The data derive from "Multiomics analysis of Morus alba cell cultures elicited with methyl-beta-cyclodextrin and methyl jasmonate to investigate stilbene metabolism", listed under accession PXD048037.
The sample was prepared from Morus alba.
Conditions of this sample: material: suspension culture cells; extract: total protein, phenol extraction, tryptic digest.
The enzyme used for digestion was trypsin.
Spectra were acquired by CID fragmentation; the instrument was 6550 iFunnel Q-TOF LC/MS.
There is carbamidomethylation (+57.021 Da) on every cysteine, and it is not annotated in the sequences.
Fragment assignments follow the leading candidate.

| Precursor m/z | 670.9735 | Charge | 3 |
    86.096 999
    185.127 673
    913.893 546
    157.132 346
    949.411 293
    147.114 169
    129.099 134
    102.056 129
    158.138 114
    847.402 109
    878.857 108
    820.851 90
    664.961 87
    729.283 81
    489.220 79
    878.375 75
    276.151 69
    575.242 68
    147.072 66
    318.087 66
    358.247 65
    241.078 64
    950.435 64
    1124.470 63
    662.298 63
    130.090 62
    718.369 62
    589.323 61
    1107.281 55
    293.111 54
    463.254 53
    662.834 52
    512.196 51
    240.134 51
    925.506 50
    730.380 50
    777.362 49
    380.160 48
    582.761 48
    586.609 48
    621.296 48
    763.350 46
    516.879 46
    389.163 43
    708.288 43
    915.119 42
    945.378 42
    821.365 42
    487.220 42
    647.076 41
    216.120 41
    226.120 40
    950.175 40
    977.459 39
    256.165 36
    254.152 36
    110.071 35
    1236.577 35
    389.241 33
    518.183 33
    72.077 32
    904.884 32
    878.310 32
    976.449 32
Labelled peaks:
immonium L/I: 86.096
immonium E: 102.056
y1: 147.114
a2: 157.132
b2: 185.127
b3: 256.165
y2: 276.151
internal-YE: 293.111
y3: 389.241
b10(2+): 582.761
y5: 589.323
prec-18(3+): 664.961
y6: 718.369
y12(2+): 763.350
y13(2+): 820.851
y7: 847.402
y14(2+): 878.375
y15-18(2+): 904.884
y15(2+): 913.893
y16(2+): 949.411
y8: 976.449
First choice: LAADDKYEEEEEEALEK 99%
Modifications: none
Error: +1.7 ppm
Neutral mass: 2009.899 Da